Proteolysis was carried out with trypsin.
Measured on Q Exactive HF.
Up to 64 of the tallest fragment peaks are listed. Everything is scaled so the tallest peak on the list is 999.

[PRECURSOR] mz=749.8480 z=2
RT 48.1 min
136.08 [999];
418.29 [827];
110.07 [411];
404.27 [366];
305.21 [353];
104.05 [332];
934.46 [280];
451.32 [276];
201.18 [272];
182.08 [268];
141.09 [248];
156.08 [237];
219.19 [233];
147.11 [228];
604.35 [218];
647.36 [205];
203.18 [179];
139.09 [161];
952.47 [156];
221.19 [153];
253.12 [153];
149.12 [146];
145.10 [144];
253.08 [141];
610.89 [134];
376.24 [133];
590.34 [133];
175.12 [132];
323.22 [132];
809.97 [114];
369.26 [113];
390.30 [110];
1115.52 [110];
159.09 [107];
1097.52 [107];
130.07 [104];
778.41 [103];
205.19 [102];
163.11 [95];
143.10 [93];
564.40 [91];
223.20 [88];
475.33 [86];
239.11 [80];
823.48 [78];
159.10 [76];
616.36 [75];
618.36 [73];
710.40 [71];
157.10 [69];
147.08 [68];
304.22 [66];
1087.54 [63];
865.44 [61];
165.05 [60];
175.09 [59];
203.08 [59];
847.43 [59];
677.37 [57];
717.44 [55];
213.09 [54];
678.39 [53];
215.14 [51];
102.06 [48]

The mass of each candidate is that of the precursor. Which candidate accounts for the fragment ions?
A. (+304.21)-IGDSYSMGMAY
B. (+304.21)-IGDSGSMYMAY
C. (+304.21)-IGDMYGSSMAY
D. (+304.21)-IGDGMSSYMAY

Choose D, (+304.21)-IGDGMSSYMAY. Totals of matched b and y ions: 6 for A, 7 for B, 5 for C and 9 for D.

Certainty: 0.99
Labelled peaks: 104.05: imm M; 136.08: imm Y; 182.08: y1; 253.12: y2; 390.30: a1; 418.29: b1; 590.34: b3; 647.36: b4; 778.41: b5; 847.43: b6-H2O; 865.44: b6; 934.46: b7-H2O; 952.47: b7; 1087.54: a8; 1097.52: b8-H2O; 1115.52: b8